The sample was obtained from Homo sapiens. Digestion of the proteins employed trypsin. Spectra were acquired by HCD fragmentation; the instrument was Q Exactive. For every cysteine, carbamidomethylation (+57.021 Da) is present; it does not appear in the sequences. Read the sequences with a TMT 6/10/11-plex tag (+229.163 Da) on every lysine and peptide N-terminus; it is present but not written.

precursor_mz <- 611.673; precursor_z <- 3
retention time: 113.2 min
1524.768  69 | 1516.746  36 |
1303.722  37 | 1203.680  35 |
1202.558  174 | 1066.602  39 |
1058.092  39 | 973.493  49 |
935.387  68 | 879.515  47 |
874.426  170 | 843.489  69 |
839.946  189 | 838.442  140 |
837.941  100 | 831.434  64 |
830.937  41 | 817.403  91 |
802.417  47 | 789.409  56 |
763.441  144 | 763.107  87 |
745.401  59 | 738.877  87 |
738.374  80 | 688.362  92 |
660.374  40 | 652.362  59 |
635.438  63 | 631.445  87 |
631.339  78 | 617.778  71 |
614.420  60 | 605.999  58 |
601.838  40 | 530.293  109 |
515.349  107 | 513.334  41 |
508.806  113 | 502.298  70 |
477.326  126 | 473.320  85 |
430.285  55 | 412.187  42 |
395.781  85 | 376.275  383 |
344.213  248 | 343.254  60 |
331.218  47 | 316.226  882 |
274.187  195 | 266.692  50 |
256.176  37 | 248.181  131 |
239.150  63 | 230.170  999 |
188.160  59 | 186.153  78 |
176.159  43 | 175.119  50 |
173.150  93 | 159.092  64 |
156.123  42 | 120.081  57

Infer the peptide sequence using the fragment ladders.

With m/z 611.673 and charge 3+, the precursor has a neutral mass of 1831.997 Da.

y ions, from the C-terminus, starting at water plus a proton (19.018):
y1 376.275: +357.257 = K(+229.16)
y3 631.445: +255.170 = a gap that could be R + V
y ion 1303.722: +672.277 = residues left unassigned
How far from the last y ion to MH+? 529.28 = a gap that could be H + Y, or N + W, after taking off the terminal +229.16

Starting from a proton (1.007), the b series reads from the N-terminus:
b1 344.213: +343.206 = N with the terminal +229.16
b2 530.293: +186.080 = W
b3 631.339: +101.046 = T
b4 688.362: +57.023 = G
b5 817.403: +129.041 = E
b6 874.426: +57.023 = G
b7 973.493: +99.067 = V
b9 1202.558: +229.065 = a gap that could be D + N
From the last b ion to the whole peptide (MH+, less water): 612.44 = residues left unassigned

Putting the steps together: NWTGEGV<gap 229.065><gap 255.170>K. This is not a full sequence.

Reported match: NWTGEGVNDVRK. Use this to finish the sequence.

ND accounts for the 229.065 gap (calc. 229.070).
VR accounts for the 255.170 gap (calc. 255.170).
The peptide's calculated mass is 1831.995 Da.

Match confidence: 99%
Annotation: Imm-W = 159.092 | intact tag = 230.170 | internal-VR = 256.176 | y2++ = 266.692 | y3++ = 316.226 | b1 = 344.213 | y1 = 376.275 | a2 = 502.298 | y7++ = 508.806 | y2-NH3 = 515.349 | b2 = 530.293 | y9++ = 601.838 | p-NH3+++ = 605.999 | y3-NH3 = 614.420 | b3 = 631.339 | y3 = 631.445 | y10++ = 652.362 | b4 = 688.362 | y11++ = 745.401 | a5 = 789.409 | b5 = 817.403 | y5-NH3 = 843.489 | b6 = 874.426 | b7 = 973.493 | b9 = 1202.558 | y10 = 1303.722